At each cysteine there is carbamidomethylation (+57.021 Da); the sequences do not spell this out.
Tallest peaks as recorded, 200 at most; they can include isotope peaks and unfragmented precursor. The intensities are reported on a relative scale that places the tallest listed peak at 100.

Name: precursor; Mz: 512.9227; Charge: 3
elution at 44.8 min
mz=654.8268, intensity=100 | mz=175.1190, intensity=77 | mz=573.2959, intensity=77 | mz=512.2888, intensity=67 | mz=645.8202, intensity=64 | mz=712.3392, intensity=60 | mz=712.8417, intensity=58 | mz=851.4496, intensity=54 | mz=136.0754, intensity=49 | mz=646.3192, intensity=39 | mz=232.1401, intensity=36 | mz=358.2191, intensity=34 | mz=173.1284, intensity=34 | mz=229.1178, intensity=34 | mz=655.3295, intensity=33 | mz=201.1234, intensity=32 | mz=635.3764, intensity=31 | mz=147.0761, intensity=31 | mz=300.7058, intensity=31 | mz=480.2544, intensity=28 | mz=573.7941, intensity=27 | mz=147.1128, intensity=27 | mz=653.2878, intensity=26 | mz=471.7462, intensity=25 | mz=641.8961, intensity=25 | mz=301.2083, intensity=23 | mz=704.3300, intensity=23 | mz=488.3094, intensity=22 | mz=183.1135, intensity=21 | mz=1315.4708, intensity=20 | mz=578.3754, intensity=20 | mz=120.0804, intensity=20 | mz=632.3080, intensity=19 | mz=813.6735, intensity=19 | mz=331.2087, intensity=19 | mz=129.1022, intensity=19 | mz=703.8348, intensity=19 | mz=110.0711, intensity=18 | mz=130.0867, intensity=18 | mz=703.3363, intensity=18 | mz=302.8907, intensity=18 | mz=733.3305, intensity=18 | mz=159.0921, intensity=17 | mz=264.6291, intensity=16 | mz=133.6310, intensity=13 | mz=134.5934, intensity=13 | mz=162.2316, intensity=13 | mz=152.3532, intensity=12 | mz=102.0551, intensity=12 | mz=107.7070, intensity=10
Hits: {"LDYWEDDLRRR": "confident"}
Modified residues: none
Chemical formula: C67H101N21O21
Monoisotopic mass: 1535.7481 Da
Precursor error: -1.2 ppm
Bonds covered: 7 of 10
Order not shown by the fragments: E5-D6, L8-R10
Fragment matches: y1 at 175.12; y4²⁺ at 300.71; y5²⁺ at 358.22; y7²⁺ at 480.25; y8²⁺ at 573.30; y9²⁺ at 654.83; y10²⁺ at 712.34; b2 at 229.12; y7-NH3²⁺ at 471.75; y9-H2O²⁺ at 645.82; y10-H2O²⁺ at 703.34; a2 at 201.12; Imm-E at 102.06; Imm-Y at 136.08; Imm-W at 159.09; y4²⁺ iso1 at 301.21; y8²⁺ iso1 at 573.79; y9-H2O²⁺ iso1 at 646.32; y9²⁺ iso1 at 655.33; y10-H2O²⁺ iso1 at 703.83; y10-H2O²⁺ iso2 at 704.33; y10²⁺ iso1 at 712.84

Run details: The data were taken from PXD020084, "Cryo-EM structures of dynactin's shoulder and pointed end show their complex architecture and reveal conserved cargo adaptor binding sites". The sample comes from Homo sapiens. Digest: trypsin. The instrument in this experiment was Orbitrap Fusion Lumos.